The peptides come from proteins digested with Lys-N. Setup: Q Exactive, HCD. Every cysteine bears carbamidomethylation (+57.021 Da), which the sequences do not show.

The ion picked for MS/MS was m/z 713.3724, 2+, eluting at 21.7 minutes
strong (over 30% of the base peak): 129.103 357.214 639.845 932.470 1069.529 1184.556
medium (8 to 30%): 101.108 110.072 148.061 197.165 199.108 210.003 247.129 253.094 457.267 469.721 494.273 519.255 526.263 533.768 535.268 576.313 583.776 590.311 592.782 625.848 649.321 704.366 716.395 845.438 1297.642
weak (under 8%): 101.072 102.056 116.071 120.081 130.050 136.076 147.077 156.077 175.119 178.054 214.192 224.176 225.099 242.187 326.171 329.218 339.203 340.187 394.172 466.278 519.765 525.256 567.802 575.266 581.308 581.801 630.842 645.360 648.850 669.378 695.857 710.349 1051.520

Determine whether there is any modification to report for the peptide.
Modifications to report: none.

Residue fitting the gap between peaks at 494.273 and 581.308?
Observed 87.035, residue mass 87.032, matched to serine (S).

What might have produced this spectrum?
KIDHSEARELVE, 99%

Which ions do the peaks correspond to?
101.108 (a1); 102.056 (E immonium); 110.072 (H immonium); 130.050 (y1-H2O); 148.061 (y1); 214.192 (a2); 224.176 (b2-H2O); 225.099 (internal-HS); 242.187 (b2); 247.129 (y2); 253.094 (internal-DH); 329.218 (a3); 339.203 (b3-H2O); 340.187 (b3-NH3); 357.214 (b3); 466.278 (a4); 494.273 (b4); 525.256 (b9-NH3++); 526.263 (y9-H2O++); 533.768 (b9++); 535.268 (y9++); 581.308 (b5); 581.801 (b10-NH3++); 583.776 (y10-H2O++); 590.311 (b10++); 592.782 (y10++); 630.842 (b11-H2O++); 639.845 (b11++); 645.360 (y5); 649.321 (y11++); 704.366 (p-H2O++); 710.349 (b6); 716.395 (y6); 845.438 (y7); 932.470 (y8); 1051.520 (y9-H2O); 1069.529 (y9); 1184.556 (y10); 1297.642 (y11)

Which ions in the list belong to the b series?
b2, b3, b4, b5, b6, b9, b10 and b11.